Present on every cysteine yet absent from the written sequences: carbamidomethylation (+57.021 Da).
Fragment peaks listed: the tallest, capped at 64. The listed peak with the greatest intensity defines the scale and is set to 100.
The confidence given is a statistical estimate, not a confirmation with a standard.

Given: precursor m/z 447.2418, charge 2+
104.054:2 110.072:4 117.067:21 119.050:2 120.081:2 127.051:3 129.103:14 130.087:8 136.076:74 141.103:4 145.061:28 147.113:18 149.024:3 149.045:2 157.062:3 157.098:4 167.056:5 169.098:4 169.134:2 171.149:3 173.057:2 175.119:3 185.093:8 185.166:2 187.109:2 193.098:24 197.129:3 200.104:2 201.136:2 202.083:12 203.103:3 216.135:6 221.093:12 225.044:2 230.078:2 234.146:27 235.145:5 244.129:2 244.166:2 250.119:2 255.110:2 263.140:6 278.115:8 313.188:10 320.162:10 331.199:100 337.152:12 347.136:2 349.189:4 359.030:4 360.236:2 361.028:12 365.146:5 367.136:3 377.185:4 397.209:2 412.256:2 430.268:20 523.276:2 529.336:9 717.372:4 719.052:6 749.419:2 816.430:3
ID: SGGYVVPSK
Probability: 0.99
Could also be: none
PTMs: none | Molecular formula: C40H64N10O13 | Mass error: +4.0 ppm | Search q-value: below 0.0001 | Protein match: DUF4105 domain-containing protein (FUT82_14445, A0AAE6M931) | Location: 174-182 | Precursor neutral mass: 892.469 Da | Order not shown by the fragments: S1-G2
Assignments:
| m/z | ion |
|---|---|
| 117.067 | a(2) |
| 127.051 | b(2)-H2O |
| 129.103 | y(1)-H2O |
| 130.087 | y(1)-NH3 |
| 136.076 | Y immonium |
| 145.061 | b(2) |
| 147.113 | y(1) |
| 157.098 | int. PS-CO |
| 169.134 | int. VP-CO |
| 185.093 | int. PS |
| 193.098 | int. GY-CO |
| 197.129 | int. VP |
| 202.083 | b(3) |
| 216.135 | y(2)-H2O |
| 221.093 | int. GY |
| 234.146 | y(2) |
| 235.145 | int. YV-CO |
| 263.140 | int. YV |
| 278.115 | int. GGY |
| 313.188 | y(3)-H2O |
| 320.162 | int. GYV |
| 331.199 | y(3) |
| 337.152 | a(4) |
| 347.136 | b(4)-H2O |
| 365.146 | b(4) |
| 377.185 | int. GGYV |
| 412.256 | y(4)-H2O |
| 430.268 | y(4) |
| 529.336 | y(5) |
| 749.419 | y(7) |

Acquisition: Recorded for this sample: material: cell pellet. Cleaved with trypsin. The instrument was Q Exactive.